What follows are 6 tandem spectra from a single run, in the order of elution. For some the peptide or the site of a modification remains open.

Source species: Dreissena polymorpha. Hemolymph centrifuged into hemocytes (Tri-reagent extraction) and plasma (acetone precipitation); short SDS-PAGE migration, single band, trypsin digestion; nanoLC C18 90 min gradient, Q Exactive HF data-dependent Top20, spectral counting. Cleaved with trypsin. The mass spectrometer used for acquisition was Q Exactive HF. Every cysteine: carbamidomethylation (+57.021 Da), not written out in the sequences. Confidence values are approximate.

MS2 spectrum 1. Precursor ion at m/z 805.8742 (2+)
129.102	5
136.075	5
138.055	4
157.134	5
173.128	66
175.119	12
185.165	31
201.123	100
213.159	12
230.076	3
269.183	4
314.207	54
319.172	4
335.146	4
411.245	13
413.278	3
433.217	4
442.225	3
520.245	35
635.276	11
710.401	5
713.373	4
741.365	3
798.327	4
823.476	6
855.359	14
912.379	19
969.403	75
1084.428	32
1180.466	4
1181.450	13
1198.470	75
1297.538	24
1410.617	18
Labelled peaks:
* 175.119 = y1
* 319.172 = y3
* 433.217 = y4
* 520.245 = y5
* 635.276 = y6
* 855.359 = y8
* 912.379 = y9
* 969.403 = y10
* 1084.428 = y11
* 1198.470 = y12
* 1297.538 = y13
* 1410.617 = y14
* 201.123 = b2
* 314.207 = b3
* 413.278 = b4
* 1180.466 = y12-18
* 1181.450 = y12-17
* 173.128 = a2
* 185.165 = int(VL-28)
* 213.159 = int(VL)
* 230.076 = int(ND)
* 136.075 = imm(Y)
Proposed peptide: TVLVNDGGGYDSNSGR
P(correct): 0.75
Alternatives: something else, 0.25

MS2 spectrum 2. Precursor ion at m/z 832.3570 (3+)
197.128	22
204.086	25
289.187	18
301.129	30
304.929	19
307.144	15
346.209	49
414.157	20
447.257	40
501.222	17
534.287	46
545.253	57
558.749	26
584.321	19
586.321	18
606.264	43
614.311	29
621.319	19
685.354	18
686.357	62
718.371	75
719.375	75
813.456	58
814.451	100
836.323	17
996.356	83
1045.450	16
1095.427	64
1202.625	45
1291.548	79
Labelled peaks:
* 307.144 = y2
* 606.264 = y6
* 836.323 = y8
* 996.356 = y9
* 1095.427 = y10
* 1291.548 = y12
* 301.129 = b2
* 545.253 = b4
* 1045.450 = b10
* 558.749 = b11^2+
* 414.157 = b3-18
Proposed peptide: HYMIGSGNGQASPVVCDDGGGQCK as its M+1 isotope
P(correct): 0.90
Modifications: only the fixed ones; Bonds covered: 10 of 23; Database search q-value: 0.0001; Order not shown by the fragments: H1-Y2, M3-I4, G5-Q10, P13-V14, G19-Q22, C23-K24

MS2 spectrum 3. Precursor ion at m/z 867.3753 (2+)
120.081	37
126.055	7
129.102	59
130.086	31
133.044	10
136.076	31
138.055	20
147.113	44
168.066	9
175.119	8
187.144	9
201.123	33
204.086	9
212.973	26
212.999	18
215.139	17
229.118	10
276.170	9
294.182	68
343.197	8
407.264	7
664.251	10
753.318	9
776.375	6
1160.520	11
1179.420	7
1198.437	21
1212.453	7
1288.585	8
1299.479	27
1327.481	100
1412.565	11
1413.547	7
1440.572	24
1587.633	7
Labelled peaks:
* 147.113 = y1
* 294.182 = y2
* 407.264 = y3
* 1160.520 = y11
* 1288.585 = y13
* 753.318 = y15^2+
* 229.118 = b2
* 1198.437 = b13
* 1327.481 = b14
* 1440.572 = b15
* 1587.633 = b16
* 129.102 = y1-18
* 130.086 = y1-17
* 276.170 = y2-18
* 201.123 = a2
* 1299.479 = a14
* 1412.565 = a15
* 120.081 = imm(F)
* 133.044 = imm(C(cam))
Proposed peptide: DLGCGAGGGTNSEEIFK with a sodium ion in place of a proton (+21.982 Da) (unlocalised)
P(correct): 0.40
Alternatives: something else, 0.60

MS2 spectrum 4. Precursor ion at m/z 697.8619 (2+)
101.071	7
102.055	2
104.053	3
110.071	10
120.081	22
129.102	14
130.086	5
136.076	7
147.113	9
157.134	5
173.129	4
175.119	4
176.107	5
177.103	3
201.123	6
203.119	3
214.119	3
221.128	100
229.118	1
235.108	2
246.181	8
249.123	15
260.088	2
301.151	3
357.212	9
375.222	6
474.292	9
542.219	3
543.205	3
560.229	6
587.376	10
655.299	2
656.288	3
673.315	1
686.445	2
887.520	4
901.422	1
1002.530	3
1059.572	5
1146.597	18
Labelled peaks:
* 147.113 = y1
* 246.181 = y2
* 375.222 = y3
* 474.292 = y4
* 587.376 = y5
* 686.445 = y6
* 887.520 = y8
* 1059.572 = y10
* 1146.597 = y11
* 249.123 = b2
* 129.102 = y1-18
* 130.086 = y1-17
* 357.212 = y3-18
* 221.128 = a2
* 201.123 = int(VE-28)
* 214.119 = int(NV)
* 229.118 = int(VE)
* 235.108 = int(FS)
* 260.088 = int(SGD)
* 301.151 = int(SNV)
* 102.055 = imm(E)
* 120.081 = imm(F)
Proposed peptide: TFSGDSNVLVEVK
P(correct): 0.75
Alternatives: something else, 0.25

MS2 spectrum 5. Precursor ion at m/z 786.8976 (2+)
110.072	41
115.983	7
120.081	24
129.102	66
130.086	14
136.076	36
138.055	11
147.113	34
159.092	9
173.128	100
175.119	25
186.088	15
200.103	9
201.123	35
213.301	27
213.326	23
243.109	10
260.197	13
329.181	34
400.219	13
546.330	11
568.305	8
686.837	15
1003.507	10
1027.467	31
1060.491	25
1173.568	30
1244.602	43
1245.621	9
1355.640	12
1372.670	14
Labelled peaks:
* 147.113 = y1
* 260.197 = y2
* 546.330 = y5
* 1060.491 = y9
* 1173.568 = y10
* 1244.602 = y11
* 1372.670 = y12
* 686.837 = y12^2+
* 201.123 = b2
* 329.181 = b3
* 400.219 = b4
* 1027.467 = b9
* 129.102 = y1-18
* 130.086 = y1-17
* 1355.640 = y12-17
* 173.128 = a2
* 200.103 = int(QA)
* 120.081 = imm(F)
Proposed peptide: TVQAIETFDASQLK with a sodium ion in place of a proton (+21.982 Da) (unlocalised)
P(correct): 0.90

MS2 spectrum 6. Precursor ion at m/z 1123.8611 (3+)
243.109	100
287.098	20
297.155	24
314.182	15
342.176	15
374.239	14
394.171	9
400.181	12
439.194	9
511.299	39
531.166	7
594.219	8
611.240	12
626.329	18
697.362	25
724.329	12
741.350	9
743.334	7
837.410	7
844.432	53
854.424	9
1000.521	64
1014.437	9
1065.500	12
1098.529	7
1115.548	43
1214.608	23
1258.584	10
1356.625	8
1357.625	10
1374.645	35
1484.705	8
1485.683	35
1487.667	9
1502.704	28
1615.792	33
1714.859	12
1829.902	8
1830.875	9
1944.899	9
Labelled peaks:
* 374.239 = y3
* 511.299 = y4
* 626.329 = y5
* 697.362 = y6
* 844.432 = y7
* 1000.521 = y9
* 1115.548 = y10
* 1214.608 = y11
* 1374.645 = y12
* 1502.704 = y13
* 1615.792 = y14
* 1714.859 = y15
* 1944.899 = y17
* 1065.500 = y19^2+
* 243.109 = b3
* 342.176 = b4
* 741.350 = b8
* 1098.529 = y10-17
* 1356.625 = y12-18
* 1357.625 = y12-17
* 1484.705 = y13-18
* 1485.683 = y13-17
* 439.194 = b5-17
* 611.240 = b7-17
* 724.329 = b8-17
* 837.410 = b9-17
* 314.182 = a4
* 287.098 = int(NGD)
* 400.181 = int(NGDI)
Proposed peptide: GNAVNGDILAEADGQDDVIQCVDGVFADHNLK
P(correct): 0.75
Alternatives: something else, 0.25